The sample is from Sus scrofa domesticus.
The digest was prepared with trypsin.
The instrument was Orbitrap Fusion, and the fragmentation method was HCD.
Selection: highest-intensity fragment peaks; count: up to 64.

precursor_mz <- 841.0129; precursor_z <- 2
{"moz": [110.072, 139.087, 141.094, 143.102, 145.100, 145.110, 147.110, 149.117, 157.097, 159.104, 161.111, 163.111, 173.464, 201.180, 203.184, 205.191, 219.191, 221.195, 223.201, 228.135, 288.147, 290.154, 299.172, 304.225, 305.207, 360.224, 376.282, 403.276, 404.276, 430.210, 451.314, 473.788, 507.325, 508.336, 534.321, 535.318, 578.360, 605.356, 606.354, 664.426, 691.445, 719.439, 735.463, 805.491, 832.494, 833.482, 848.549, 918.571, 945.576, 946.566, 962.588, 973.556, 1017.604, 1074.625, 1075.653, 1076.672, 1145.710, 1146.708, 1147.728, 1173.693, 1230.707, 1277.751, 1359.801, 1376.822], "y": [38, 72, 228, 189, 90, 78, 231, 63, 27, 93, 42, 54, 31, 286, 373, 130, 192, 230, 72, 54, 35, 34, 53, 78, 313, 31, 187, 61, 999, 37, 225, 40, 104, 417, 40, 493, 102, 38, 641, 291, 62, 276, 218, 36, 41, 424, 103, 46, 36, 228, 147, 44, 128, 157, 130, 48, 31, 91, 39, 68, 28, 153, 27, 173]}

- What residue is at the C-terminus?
  K, that is, lysine.

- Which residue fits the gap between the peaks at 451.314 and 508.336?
  The match is glycine (G): gap 57.022, residue mass 57.021.

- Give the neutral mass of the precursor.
  1680.011 Da, the result of (m/z minus 1.00728) times 2.

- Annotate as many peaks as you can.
  y1: 451.314
y2: 508.336
y4: 664.426
y5: 735.463
y6: 848.549
y7: 962.588
y9: 1146.708
y10: 1277.751
b1: 404.276
b2: 535.318
b3: 606.354
b4: 719.439
b5: 833.482
b6: 946.566
b7: 1017.604
b8: 1074.625
b9: 1173.693
b10: 1230.707
a1: 376.282
a2: 507.325
a3: 578.360
a4: 691.445
a5: 805.491
a6: 918.571
precursor-17^2: 832.494
int(GV): 157.097
int(IN): 228.135
int(AIN): 299.172
int(MAIN): 430.210

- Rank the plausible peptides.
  {"[+304.2054]-VMAINLAGVGK[+304.2054]": "firm, 99%"}

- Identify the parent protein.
  Titin (A0A480SN35), residues 15025 to 15035 (shared; other genes: 19).

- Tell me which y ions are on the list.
  y1, y2, y4, y5, y6, y7, y9 and y10.

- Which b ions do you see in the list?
  b1, b2, b3, b4, b5, b6, b7, b8, b9 and b10.